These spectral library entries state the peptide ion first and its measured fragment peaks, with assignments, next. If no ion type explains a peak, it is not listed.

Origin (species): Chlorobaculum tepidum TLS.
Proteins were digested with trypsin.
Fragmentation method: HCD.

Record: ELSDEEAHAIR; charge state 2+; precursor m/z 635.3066
* 185.055 (rel. 6) [SD-H2O internal]
* 185.128 (rel. 5) [AI internal]
* 201.124 (rel. 3) [LS internal]
* 203.066 (rel. 10) [SD internal]
* 209.103 (rel. 3) [AH internal]
* 215.139 (rel. 82) [a2+]
* 217.082 (rel. 5) [DE-CO internal]
* 225.123 (rel. 11) [b2-H2O+]
* 243.134 (rel. 11) [b2+]
* 245.077 (rel. 6) [DE internal]
* 271.177 (rel. 11) [y2-NH3+]
* 288.203 (rel. 11) [y2+]
* 312.157 (rel. 5) [b3-H2O+]
* 332.109 (rel. 5) [SDE internal]
* 338.147 (rel. 3) [EAH internal]
* 359.241 (rel. 25) [y3+]
* 404.209 (rel. 14) [y7-H2O++]
* 413.215 (rel. 4) [y7++]
* 427.183 (rel. 8) [b4-H2O+]
* 461.152 (rel. 5) [SDEE internal]
* 470.729 (rel. 8) [y8++]
* 496.299 (rel. 28) [y4+]
* 514.245 (rel. 28) [y9++]
* 567.337 (rel. 34) [y5+]
* 570.786 (rel. 5) [y10++]
* 626.302 (rel. 19) [parent-H2O++]
* 678.373 (rel. 4) [y6-H2O+]
* 696.379 (rel. 32) [y6+]
* 807.413 (rel. 8) [y7-H2O+]
* 825.422 (rel. 30) [y7+]
* 893.370 (rel. 3) [b8-H2O+]
* 940.449 (rel. 29) [y8+]
* 1009.466 (rel. 5) [y9-H2O+]
* 1027.480 (rel. 100) [y9+]
Posterior probability: 99%

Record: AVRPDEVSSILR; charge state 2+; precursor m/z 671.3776
* 201.123 (rel. 2) [SI internal]
* 271.176 (rel. 12) [y2-NH3+]
* 299.220 (rel. 3) [a3+]
* 310.188 (rel. 5) [b3-NH3+]
* 327.214 (rel. 39) [b3+]
* 462.232 (rel. 6) [b9-H2O++]
* 488.319 (rel. 3) [y4+]
* 508.275 (rel. 8) [y9++]
* 539.294 (rel. 42) [b5+]
* 575.351 (rel. 8) [y5+]
* 577.812 (rel. 23) [y10-NH3++]
* 586.325 (rel. 10) [y10++]
* 662.373 (rel. 16) [parent-H2O++]
* 668.334 (rel. 9) [b6+]
* 674.420 (rel. 20) [y6+]
* 767.404 (rel. 7) [b7+]
* 803.462 (rel. 55) [y7+]
* 836.428 (rel. 3) [b8-H2O+]
* 854.438 (rel. 4) [b8+]
* 913.467 (rel. 4) [a9+]
* 918.486 (rel. 11) [y8+]
* 923.462 (rel. 9) [b9-H2O+]
* 941.469 (rel. 23) [b9+]
* 997.530 (rel. 5) [y9-H2O+]
* 1015.541 (rel. 100) [y9+]
* 1026.555 (rel. 19) [a10+]
* 1054.552 (rel. 25) [b10+]
* 1139.641 (rel. 18) [a11+]
* 1154.613 (rel. 8) [y10-NH3+]
* 1167.637 (rel. 23) [b11+]
Posterior probability: 99%